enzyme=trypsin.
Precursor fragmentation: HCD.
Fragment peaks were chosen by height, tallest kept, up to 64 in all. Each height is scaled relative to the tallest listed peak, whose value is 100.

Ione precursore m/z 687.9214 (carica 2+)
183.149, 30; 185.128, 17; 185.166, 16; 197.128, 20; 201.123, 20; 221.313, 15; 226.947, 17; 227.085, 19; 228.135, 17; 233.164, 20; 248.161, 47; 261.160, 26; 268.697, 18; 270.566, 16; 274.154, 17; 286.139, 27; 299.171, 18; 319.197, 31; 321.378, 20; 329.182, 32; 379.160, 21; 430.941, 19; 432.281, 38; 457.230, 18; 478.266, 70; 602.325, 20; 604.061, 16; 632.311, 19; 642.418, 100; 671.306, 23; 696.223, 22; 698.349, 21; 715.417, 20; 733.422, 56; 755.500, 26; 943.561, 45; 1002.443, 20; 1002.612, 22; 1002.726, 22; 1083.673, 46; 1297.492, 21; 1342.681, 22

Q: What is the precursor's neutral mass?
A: Taking the proton mass 1.00728 off the m/z and then multiplying by 2 gives 1373.828 Da.

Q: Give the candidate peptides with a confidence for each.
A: KYSQLIPILATK (99%)

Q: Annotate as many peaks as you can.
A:
mz,ion
248.161,y2
274.154,b2-H2O
319.197,y3
329.182,internal SQL
379.160,internal YSQ
432.281,y4
602.325,b5-H2O
642.418,y6
715.417,b6-H2O
733.422,b6
755.500,y7
943.561,b8
1083.673,y10

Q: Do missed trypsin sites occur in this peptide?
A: 1 in total, after K1.

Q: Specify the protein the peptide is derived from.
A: Bacteriochlorophyllide d C-12(1)-methyltransferase (bchR, Q8KCU0), residues 181 to 192.